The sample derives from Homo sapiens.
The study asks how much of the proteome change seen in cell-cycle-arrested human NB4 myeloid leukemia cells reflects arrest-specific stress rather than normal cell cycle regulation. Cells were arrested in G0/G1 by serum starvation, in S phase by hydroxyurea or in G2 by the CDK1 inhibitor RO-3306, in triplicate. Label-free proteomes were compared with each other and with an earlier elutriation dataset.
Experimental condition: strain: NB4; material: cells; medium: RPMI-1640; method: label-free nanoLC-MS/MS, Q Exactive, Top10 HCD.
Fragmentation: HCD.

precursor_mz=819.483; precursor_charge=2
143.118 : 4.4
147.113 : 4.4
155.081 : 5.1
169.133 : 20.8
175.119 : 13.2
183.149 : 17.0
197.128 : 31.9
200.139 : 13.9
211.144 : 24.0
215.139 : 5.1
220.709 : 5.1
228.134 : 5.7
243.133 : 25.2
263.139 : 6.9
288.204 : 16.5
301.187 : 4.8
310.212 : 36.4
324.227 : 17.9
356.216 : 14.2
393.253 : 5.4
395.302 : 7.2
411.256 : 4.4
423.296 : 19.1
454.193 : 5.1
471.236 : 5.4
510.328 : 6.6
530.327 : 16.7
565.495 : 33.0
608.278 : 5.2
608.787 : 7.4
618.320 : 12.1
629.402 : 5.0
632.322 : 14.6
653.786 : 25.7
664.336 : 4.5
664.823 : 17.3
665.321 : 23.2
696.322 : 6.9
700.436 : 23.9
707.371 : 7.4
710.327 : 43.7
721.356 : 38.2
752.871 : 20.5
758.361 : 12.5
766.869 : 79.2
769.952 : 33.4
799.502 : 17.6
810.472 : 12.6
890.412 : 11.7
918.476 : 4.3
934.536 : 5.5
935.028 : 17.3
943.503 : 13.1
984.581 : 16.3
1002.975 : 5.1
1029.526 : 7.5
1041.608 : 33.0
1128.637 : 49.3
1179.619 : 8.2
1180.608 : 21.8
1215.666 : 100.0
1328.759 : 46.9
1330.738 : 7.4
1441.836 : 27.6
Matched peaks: 175.119 y1; 288.204 y2; 530.327 y4; 629.402 y5; 700.436 y6; 799.502 y7; 984.581 y9; 1041.608 y10; 1128.637 y11; 1215.666 y12; 1328.759 y13; 1441.836 y14; 769.952 y15^2+; 197.128 b2; 310.212 b3; 423.296 b4; 510.328 b5; 169.133 a2; 395.302 a4; 810.472 parent-H2O^2+; 183.149 int(PL-CO); 200.139 int(QV-CO); 211.144 int(PL); 215.139 int(LE-CO); 228.134 int(QV); 243.133 int(LE); 324.227 int(PLL); 356.216 int(LEL)
Leading candidate: VPLLSSGGQVAVLELR (0.99)
Modified residues: none; Explained intensity: 57%; Cleavages seen: 13 of 15; Protein's organism: Homo sapiens; Neutral mass: 1636.951 Da; Stretches of unproven order: G8-Q9, L13-E14